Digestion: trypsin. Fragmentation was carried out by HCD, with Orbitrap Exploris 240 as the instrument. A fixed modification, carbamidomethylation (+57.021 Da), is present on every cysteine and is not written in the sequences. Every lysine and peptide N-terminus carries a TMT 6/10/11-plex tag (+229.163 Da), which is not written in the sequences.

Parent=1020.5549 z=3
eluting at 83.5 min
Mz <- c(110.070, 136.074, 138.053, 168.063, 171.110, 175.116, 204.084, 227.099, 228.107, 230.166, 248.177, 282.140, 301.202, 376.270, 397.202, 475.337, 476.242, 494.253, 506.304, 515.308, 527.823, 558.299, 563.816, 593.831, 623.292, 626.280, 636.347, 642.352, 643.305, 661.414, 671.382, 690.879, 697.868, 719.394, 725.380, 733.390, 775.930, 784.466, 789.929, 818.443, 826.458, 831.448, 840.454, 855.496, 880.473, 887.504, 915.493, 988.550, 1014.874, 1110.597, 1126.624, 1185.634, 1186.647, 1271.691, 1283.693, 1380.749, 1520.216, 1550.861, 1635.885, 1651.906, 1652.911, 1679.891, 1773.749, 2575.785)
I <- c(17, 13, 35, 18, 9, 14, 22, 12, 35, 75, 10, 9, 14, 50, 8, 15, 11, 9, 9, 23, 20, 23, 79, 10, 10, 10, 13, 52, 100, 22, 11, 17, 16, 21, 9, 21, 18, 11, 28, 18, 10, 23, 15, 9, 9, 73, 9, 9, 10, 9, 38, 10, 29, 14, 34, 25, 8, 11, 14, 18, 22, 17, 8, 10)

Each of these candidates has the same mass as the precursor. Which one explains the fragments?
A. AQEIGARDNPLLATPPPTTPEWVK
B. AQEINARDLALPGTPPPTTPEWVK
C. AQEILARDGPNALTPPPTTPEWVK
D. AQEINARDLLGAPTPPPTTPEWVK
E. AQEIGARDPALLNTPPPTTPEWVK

Answer: C
How many b and y ions does each candidate match? 15 for A, 17 for B, 20 for C, 15 for D and 15 for E.

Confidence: high, 99%
Peak annotations:
| m/z | ion |
|---|---|
| 227.099 | internal-PE |
| 230.166 | tag ion |
| 301.202 | b1 |
| 376.270 | y1 |
| 397.202 | internal-PPTT |
| 475.337 | y2 |
| 494.253 | internal-PPPTT |
| 506.304 | b7^2+ |
| 558.299 | b3 |
| 563.816 | b8^2+ |
| 593.831 | y8^2+ |
| 623.292 | internal-PPTTPE |
| 642.352 | y9^2+ |
| 661.414 | y3 |
| 671.382 | b4 |
| 690.879 | y10^2+ |
| 697.868 | b11^2+ |
| 733.390 | b12^2+ |
| 784.466 | b5 |
| 789.929 | b13^2+ |
| 831.448 | b14-H2O^2+ |
| 840.454 | b14^2+ |
| 855.496 | b6 |
| 880.473 | b15-NH3^2+ |
| 887.504 | y5 |
| 988.550 | y6 |
| 1014.874 | precursor-NH3^3+ |
| 1126.624 | b8 |
| 1186.647 | y8 |
| 1283.693 | y9 |
| 1380.749 | y10 |
| 1651.906 | a14 |
| 1652.911 | a14 M+1 |
| 1679.891 | b14 |